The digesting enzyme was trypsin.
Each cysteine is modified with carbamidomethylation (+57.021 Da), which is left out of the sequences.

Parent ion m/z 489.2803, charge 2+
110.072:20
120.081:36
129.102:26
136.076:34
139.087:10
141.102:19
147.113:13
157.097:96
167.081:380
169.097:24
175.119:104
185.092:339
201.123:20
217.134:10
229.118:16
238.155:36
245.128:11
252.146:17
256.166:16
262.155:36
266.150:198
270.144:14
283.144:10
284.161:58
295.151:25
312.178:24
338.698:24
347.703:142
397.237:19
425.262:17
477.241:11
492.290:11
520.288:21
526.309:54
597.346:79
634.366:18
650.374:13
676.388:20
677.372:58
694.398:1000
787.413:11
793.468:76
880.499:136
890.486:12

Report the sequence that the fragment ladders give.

For precursor m/z 489.2803 and charge 2+: neutral mass 976.546 Da.

From the C-terminus, the y series, with water plus one proton (19.018) as its origin:
y1 175.119: +156.101 = R
y2 312.178: +137.059 = H
y3 425.262: +113.084 = L/I
y4 526.309: +101.047 = T
y5 597.346: +71.037 = A
y6 694.398: +97.052 = P
y7 793.468: +99.070 = V
y8 880.499: +87.031 = S
Spacing between the final y ion and MH+: 97.05 = P

b ions: N-terminus first, starting mass one proton (1.007):
b2 185.092: +184.085 = possibly P + S
b3 284.161: +99.069 = V

Answer: the peptide is PSVPATIHR, with calculated mass 976.545 Da. The steps do not tell L from I, so the letters chosen there are not shown by the ladders.

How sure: 0.99
Annotation: 694.398: y6 | 167.081: b2-H2O | 185.092: b2 | 266.150: b3-H2O | 347.703: y6++ | 880.499: y8 | 175.119: y1 | 157.097: a2 | 597.346: y5 | 793.468: y7 | 284.161: b3 | 677.372: y6-NH3 | 526.309: y4 | 295.151: y2-NH3 | 312.178: y2 | 169.097: int PA | 338.698: y6-H2O++ | 520.288: int PATIH | 110.072: Imm-H | 676.388: y6-H2O | 141.102: int PA-CO | 397.237: y7++ | 425.262: y3 | 256.166: a3 | 270.144: int PAT